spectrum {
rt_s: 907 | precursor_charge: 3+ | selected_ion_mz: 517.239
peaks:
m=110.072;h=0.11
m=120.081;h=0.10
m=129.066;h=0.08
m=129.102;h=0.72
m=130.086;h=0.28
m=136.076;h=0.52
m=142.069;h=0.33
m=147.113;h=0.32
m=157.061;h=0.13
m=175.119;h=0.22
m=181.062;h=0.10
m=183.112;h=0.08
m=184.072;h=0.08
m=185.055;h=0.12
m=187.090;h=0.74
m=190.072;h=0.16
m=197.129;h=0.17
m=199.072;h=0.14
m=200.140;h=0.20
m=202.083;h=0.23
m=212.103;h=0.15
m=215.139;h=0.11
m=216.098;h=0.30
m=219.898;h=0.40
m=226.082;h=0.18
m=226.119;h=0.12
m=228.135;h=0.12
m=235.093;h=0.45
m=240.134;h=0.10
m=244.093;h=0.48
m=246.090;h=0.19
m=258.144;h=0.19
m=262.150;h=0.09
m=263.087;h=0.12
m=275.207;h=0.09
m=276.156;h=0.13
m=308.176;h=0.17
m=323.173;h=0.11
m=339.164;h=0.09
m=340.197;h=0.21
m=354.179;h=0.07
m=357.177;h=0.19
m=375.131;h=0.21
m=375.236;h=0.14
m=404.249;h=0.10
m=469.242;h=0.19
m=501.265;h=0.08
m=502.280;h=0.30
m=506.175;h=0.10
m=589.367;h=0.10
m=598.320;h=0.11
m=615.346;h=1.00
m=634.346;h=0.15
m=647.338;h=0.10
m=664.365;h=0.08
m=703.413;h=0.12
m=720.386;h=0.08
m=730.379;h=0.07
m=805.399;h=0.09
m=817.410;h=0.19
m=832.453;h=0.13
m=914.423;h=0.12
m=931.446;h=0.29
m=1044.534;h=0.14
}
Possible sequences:
* MMNELNSDPNKEK, 0.99
Modified residues: none; Cleavages seen: 9 of 12; Protein's organism: Plasmodium falciparum; Residues whose order the peaks leave open: N3-E4, P9-N10
Annotated peaks: 615.346 is y5+; 129.102 is y1-H2O+; 235.093 is a2+; 147.113 is y1+; 931.446 is y8+; 130.086 is y1-NH3+; 375.131 is int(MNE); 340.197 is int(PNK); 817.410 is y7+; 469.242 is int(PNKE); 258.144 is y2-H2O+; 357.177 is y6-NH3++; 308.176 is y5++; 1044.534 is y9+; 276.156 is y2+; 263.087 is b2+; 914.423 is y8-NH3+; 598.320 is y5-NH3+; 404.249 is y3+; 506.175 is b4+; 501.265 is y4-NH3+; 730.379 is y6+

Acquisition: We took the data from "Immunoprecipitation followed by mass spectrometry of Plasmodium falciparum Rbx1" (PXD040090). The sample was taken from Plasmodium falciparum 3D7. Conditions of this sample: genotype: episomal PfRbx1-myc expression; treatment: Myc-Trap immunoprecipitation; extract: anti-Myc immunoprecipitate eluate. Peptides were generated by digestion with trypsin. The mass spectrometer used was Q Exactive HF, with HCD as the fragmentation method.